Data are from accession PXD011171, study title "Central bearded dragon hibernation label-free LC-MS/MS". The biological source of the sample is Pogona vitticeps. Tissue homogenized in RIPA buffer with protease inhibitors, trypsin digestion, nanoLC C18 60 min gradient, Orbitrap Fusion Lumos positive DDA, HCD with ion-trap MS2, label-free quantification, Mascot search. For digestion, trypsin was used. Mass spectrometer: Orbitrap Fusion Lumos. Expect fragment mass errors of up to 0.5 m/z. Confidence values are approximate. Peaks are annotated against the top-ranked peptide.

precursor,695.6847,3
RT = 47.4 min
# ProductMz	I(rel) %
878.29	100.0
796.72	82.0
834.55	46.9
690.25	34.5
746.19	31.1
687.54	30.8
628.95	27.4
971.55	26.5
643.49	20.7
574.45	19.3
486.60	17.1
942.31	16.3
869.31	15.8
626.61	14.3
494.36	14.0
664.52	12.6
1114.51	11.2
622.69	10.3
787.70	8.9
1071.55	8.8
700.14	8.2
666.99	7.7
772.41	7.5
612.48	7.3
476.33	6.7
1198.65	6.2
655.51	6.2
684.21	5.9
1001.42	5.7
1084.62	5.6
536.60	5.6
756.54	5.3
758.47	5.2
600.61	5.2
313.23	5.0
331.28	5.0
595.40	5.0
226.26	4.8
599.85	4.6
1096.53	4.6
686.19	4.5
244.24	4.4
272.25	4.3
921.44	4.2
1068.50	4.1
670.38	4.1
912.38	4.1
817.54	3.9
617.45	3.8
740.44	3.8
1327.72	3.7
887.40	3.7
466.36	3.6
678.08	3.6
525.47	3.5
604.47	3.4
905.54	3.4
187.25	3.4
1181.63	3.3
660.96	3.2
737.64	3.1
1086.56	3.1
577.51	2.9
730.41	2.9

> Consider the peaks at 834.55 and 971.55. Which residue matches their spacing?
A difference of 137.00 is observed; it matches histidine (H), residue mass 137.06.

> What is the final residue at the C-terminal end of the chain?
Arginine [R].

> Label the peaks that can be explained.
272.25 = y2 | 244.24 = y4²⁺ | 574.45 = y5 | 687.54 = y6 | 834.55 = y7 | 971.55 = y8 | 486.60 = y8²⁺ | 1084.62 = y9 | 1198.65 = y10 | 1327.72 = y11 | 664.52 = y11²⁺ | 746.19 = y12²⁺ | 796.72 = y13²⁺ | 878.29 = y14²⁺ | 942.31 = y15²⁺ | 331.28 = b3 | 494.36 = b4 | 595.40 = b5 | 758.47 = b6 | 887.40 = b7 | 1001.42 = b8 | 1114.51 = b9 | 626.61 = b10²⁺ | 700.14 = b11²⁺ | 756.54 = b12²⁺ | 817.54 = y7-NH3 | 787.70 = y13-H2O²⁺ | 313.23 = b3-H2O | 476.33 = b4-H2O | 740.44 = b6-H2O | 1096.53 = b9-H2O | 617.45 = b10-H2O²⁺ | 730.41 = a6 | 622.69 = y15-H2O³⁺ or y15-NH3³⁺

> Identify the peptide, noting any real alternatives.
SDKYTYENLHFLSSKPR - 99%

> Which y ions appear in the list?
y2, y4, y5, y6, y7, y8, y9, y10, y11, y12, y13, y14 and y15.

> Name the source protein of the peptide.
Myozenin-2 (MYOZ2, A0A6J0STT9), residues 68 to 84.

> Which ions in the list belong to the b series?
b3, b4, b5, b6, b7, b8, b9, b10, b11 and b12.

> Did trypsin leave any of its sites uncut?
1, namely after K3.